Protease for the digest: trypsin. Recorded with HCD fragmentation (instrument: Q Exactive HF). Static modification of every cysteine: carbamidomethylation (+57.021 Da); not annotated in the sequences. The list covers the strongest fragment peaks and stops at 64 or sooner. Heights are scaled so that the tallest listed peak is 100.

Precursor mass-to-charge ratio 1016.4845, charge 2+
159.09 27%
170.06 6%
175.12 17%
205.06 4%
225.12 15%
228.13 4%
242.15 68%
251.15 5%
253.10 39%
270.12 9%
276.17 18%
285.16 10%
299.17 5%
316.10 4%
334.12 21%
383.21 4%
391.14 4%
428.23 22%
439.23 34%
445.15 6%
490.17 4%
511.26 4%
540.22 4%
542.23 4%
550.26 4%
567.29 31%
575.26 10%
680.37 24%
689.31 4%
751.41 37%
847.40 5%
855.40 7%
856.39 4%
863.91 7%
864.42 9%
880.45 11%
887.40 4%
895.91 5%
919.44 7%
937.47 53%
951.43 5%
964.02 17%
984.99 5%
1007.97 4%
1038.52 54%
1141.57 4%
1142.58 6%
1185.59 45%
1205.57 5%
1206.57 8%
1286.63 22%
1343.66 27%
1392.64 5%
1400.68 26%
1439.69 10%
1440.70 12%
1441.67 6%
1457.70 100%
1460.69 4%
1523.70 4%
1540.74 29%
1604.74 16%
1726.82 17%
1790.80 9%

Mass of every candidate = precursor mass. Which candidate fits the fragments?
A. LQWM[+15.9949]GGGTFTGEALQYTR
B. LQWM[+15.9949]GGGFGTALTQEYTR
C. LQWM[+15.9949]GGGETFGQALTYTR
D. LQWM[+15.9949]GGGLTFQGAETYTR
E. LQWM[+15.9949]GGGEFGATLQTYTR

A, sequence LQWM[+15.9949]GGGTFTGEALQYTR. The b and y ion matches total 21 for A, 14 for B, 14 for C, 14 for D and 14 for E.

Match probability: 0.99
Peak assignments:
* 1457.70 = y14
* 242.15 = b2
* 1038.52 = y9
* 937.47 = y8
* 1185.59 = y10
* 751.41 = y6
* 439.23 = y3
* 567.29 = y4
* 1540.74 = y15-CH4SO
* 159.09 = immonium W
* 1343.66 = y12
* 1400.68 = y13
* 680.37 = y5
* 1286.63 = y11
* 428.23 = b3
* 334.12 = WM[+15.9949] internal
* 276.17 = y2
* 1726.82 = y16-CH4SO
* 175.12 = y1
* 1604.74 = y15
* 225.12 = b2-NH3
* 1440.70 = y14-H2O M+1
* 880.45 = y7
* 1439.69 = y14-H2O
* 575.26 = b4
* 864.42 = y16-CH4SO++ M+1
* 1790.80 = y16
* 863.91 = y16-CH4SO++
* 895.91 = y16++
* 951.43 = y17-NH3++
* 205.06 = M[+15.9949]G internal
* 550.26 = y4-NH3
* 689.31 = b6
* 511.26 = b4-CH4SO
* 391.14 = WM[+15.9949]G internal
* 887.40 = y16-NH3++
* 1007.97 = precursor-NH3++